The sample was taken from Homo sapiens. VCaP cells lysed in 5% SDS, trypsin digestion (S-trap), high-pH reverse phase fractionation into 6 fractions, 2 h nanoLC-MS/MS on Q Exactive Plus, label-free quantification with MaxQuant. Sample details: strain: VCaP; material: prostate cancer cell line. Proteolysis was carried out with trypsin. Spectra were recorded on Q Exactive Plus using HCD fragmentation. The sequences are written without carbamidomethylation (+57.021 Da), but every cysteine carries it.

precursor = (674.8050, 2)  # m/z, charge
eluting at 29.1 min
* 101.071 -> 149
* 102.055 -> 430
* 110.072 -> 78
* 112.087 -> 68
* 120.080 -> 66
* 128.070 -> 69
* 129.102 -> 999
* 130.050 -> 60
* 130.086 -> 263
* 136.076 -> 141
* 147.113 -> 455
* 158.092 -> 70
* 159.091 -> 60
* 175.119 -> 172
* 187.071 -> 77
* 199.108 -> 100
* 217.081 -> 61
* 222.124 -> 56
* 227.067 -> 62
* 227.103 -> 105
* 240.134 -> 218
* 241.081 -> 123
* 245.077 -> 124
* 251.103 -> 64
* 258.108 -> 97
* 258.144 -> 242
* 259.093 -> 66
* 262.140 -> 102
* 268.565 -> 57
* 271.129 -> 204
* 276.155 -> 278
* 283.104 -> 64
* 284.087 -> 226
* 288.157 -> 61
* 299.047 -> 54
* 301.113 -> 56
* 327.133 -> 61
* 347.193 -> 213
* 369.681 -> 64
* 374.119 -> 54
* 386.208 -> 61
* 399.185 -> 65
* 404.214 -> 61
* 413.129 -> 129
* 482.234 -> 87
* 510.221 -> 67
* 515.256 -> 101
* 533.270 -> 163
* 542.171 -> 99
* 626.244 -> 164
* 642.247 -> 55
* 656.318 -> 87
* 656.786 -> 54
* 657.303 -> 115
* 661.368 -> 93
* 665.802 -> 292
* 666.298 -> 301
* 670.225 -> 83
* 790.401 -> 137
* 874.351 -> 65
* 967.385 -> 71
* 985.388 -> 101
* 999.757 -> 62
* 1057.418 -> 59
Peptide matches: {"QGDEEEKWAEK": "near certain"}
Modifications: none; Error: +0.9 ppm; Bond coverage: 7 of 10
Identified fragments:
101.07	a1+
102.06	imm(E)
129.10	y1-H2O+
130.09	y1-NH3+
147.11	y1+
158.09	a2+
159.09	imm(W)
217.08	int. DE-CO
227.07	int. DE-H2O
241.08	int. EE-H2O
245.08	int. DE
258.14	y2-H2O+
259.09	int. EE
276.16	y2+
283.10	b3-H2O+
284.09	b3-NH3+
301.11	b3+
347.19	y3+
374.12	int. DEE
413.13	b4-NH3+
515.26	y4-H2O+
533.27	y4+
542.17	b5-NH3+
661.37	y5+
665.80	prec-H2O++
666.30	prec-NH3++
670.23	b6-H2O+
790.40	y6+
985.39	b8-NH3+